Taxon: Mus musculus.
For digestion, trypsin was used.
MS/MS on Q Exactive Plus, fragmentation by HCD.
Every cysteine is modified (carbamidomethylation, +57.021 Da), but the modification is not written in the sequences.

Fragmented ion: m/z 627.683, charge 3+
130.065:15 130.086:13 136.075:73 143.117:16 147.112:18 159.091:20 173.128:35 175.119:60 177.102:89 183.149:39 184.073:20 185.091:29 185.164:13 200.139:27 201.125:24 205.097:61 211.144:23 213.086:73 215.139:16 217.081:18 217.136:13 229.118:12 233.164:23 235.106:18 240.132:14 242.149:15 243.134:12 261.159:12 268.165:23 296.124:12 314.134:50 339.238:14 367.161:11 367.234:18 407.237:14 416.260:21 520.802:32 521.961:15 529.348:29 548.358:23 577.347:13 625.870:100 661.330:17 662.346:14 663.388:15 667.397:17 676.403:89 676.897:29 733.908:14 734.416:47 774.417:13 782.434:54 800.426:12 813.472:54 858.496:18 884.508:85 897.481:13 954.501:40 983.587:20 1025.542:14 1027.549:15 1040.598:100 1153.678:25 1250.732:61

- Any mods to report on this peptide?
  No reportable modification.

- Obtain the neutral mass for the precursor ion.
  Multiplying (m/z − 1.00728) by 3 gives a neutral mass of 1880.027 Da.

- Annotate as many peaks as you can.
  175.119 is y1 +R, 416.260 is y3 +LQ, 529.348 is y4 +L, 813.472 is y6 +HF, 407.237 is y6^2, 884.508 is y7 +A, 1040.598 is y9 +GV, 520.802 is y9^2, 1153.678 is y10 +I, 577.347 is y10^2, 1250.732 is y11 +P, 625.870 is y11^2, 733.908 is y13^2 +DT, 782.434 is y14^2 +P, 521.961 is y14^3, 205.097 is b2 +GF, 177.102 is a2, 183.149 is int. IP-CO, 185.091 is int. PD-CO, 211.144 is int. IP, 213.086 is int. PD, 217.081 is int. DT, 233.164 is int. FI-CO, 242.149 is int. LQ, 261.159 is int. FI, 268.165 is int. PIG, 296.124 is int. PDT-H2O, 314.134 is int. PDT, 367.234 is int. PIGV

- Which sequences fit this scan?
  1) GFIPDTPIGVAHFLLQR, probability 99%